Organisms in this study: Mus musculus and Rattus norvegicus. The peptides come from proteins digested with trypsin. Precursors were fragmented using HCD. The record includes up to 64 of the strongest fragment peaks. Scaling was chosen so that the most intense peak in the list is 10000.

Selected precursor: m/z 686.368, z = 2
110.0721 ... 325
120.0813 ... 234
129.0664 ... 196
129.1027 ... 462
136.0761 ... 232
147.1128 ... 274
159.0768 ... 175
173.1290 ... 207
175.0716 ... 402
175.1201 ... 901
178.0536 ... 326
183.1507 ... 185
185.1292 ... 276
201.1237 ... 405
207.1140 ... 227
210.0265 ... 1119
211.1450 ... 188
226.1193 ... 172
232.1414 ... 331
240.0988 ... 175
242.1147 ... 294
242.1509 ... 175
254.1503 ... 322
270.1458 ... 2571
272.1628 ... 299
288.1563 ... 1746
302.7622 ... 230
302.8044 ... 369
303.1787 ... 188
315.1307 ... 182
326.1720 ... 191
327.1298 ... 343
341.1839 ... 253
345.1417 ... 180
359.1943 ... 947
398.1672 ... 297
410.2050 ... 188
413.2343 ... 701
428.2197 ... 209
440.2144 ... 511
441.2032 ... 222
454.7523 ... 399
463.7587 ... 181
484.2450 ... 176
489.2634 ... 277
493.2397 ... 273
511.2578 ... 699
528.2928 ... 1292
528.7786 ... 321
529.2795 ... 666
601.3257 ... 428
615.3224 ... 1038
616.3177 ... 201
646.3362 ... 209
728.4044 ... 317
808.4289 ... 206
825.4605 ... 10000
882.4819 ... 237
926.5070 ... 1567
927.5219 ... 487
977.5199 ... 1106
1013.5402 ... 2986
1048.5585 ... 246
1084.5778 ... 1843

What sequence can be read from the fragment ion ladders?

Since the precursor at m/z 686.368 has charge 2+, its neutral mass is 1370.721 Da.

y ions in order from the C-terminus, measured from water plus a proton (19.018):
y1 175.1201: +156.1023 = R
y2 232.1414: +57.0213 = G
y3 303.1787: +71.0373 = A
y5 528.2928: +225.1141 = a gap that could be P + Q
y6 615.3224: +87.0296 = S
y7 728.4044: +113.0820 = L/I
y8 825.4605: +97.0561 = P
y9 926.5070: +101.0465 = T
y10 1013.5402: +87.0332 = S
y11 1084.5778: +71.0376 = A
From the last y ion to the whole peptide (MH+): 287.15 = a gap that could be M + R

From a start of one proton (1.007), the b ions read from the N-terminal end:
b2 175.0716: +174.0643 = tentatively S + S
b3 288.1563: +113.0847 = L/I
b4 359.1943: +71.0380 = A

Partial sequence: {174.0643}LASTPLS{225.1141}AGR. L is written for L/I.

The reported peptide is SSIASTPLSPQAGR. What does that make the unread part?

Gap 174.0643 -> SS (174.064)
Gap 225.1141 -> PQ (225.111)
Total: 1370.715 Da calculated, 1370.721 Da from the precursor.

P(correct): 0.99
Fragment ions: y1 = 175.1201; y2 = 232.1414; y3 = 303.1787; y5 = 528.2928; y6 = 615.3224; y7 = 728.4044; y8 = 825.4605; y8²⁺ = 413.2343; y9 = 926.5070; y9²⁺ = 463.7587; y10 = 1013.5402; y11 = 1084.5778; b2 = 175.0716; b3 = 288.1563; b4 = 359.1943; y8-NH3 = 808.4289; y9-H2O²⁺ = 454.7523; b3-H2O = 270.1458; b4-H2O = 341.1839; b5-H2O = 428.2197; int(AG) = 129.0664; int(AS) = 159.0768; int(SI-CO) = 173.1290; int(PL-CO) = 183.1507; int(IA) = 185.1292; int(SI) = 201.1237; int(PL) = 211.1450; int(PQ) = 226.1193; int(SIA-H2O) = 254.1503; int(SIA) = 272.1628